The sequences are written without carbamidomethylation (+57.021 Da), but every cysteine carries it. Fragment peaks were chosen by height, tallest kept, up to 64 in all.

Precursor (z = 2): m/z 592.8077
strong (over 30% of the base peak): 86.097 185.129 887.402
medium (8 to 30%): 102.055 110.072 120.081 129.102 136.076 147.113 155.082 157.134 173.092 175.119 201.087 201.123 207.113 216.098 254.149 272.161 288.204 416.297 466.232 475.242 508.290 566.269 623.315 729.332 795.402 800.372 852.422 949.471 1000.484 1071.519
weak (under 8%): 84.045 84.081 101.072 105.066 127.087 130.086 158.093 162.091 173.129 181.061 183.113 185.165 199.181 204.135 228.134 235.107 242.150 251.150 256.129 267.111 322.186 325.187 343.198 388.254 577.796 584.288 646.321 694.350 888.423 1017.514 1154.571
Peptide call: LAISAYGNYGR
How sure: 0.99
Mods: none
Chemical formula: C53H81N15O16
Explained intensity: 53%
Backbone bonds with an ion: 7 of 10
Residues whose order the peaks leave open: G7-G10
Identified fragments: imm L/I at 86.10, imm Y at 136.08, a2 at 157.13, y1-NH3 at 158.09, internal IS-CO at 173.13, y1 at 175.12, internal IS-H2O at 183.11, b2 at 185.13, internal IS at 201.12, internal AY-CO at 207.11, internal AY at 235.11, internal AIS-H2O at 254.15, internal AIS at 272.16, internal AISA at 343.20, y5 at 566.27, precursor-NH3(2+) at 584.29, y6 at 729.33, y7 at 800.37, y8 at 887.40, y9 at 1000.48, y10 at 1071.52

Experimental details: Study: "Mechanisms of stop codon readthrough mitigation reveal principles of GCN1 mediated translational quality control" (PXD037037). The study covers Caenorhabditis elegans and Homo sapiens. Proteins were subjected to digestion with trypsin. MS2 spectra: HCD, acquired on Q Exactive HF.